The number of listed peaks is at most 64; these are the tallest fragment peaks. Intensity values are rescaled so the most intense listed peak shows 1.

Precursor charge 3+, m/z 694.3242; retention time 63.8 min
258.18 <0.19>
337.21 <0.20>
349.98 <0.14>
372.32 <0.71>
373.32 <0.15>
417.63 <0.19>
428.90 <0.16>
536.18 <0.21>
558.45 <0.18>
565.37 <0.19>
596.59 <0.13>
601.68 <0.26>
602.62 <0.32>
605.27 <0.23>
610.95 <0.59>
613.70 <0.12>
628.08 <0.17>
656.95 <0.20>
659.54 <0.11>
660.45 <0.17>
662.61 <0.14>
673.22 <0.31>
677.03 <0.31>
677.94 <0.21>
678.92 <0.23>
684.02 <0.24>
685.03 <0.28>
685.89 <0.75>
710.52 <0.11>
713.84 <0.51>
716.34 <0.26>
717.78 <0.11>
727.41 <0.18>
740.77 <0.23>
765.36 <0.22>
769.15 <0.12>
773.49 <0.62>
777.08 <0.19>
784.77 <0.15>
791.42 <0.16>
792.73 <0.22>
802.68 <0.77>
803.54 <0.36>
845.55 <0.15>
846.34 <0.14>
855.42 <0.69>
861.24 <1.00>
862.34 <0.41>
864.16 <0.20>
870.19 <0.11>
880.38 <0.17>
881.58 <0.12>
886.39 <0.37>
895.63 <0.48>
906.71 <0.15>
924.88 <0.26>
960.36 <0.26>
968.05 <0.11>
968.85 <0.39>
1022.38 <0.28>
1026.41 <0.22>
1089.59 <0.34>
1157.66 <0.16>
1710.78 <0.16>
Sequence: YEGWPEVVEM[+15.9949]EGC[+71.0371]IPQK
Match probability: 90%
Next best: n/a
Protein's organism: Homo sapiens | Observed mass: 2079.951 Da
Peak assignments: y3 = 372.32 | y5 = 659.54 | y6 = 716.34 | y7 = 845.55 | y10 2+ = 610.95 | y11 2+ = 660.45 | y13 2+ = 773.49 | b3 = 349.98 | b4 = 536.18 | b7 = 861.24 | b8 = 960.36 | b9 = 1089.59 | b14 2+ = 855.42 | b16 2+ = 968.05 | y2-NH3 = 258.18 | a5 = 605.27 | y3 M+1 = 373.32 | b7 M+1 = 862.34

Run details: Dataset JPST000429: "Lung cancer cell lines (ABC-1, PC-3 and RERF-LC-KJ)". Derived from Homo sapiens. Experimental condition: strain: ABC-1; material: cells; health: lung adenocarcinoma. Digested with trypsin. The measurements used LTQ Orbitrap as the mass spectrometer and CID for fragmentation. Fragment masses are of low resolution, good to about 0.5 m/z.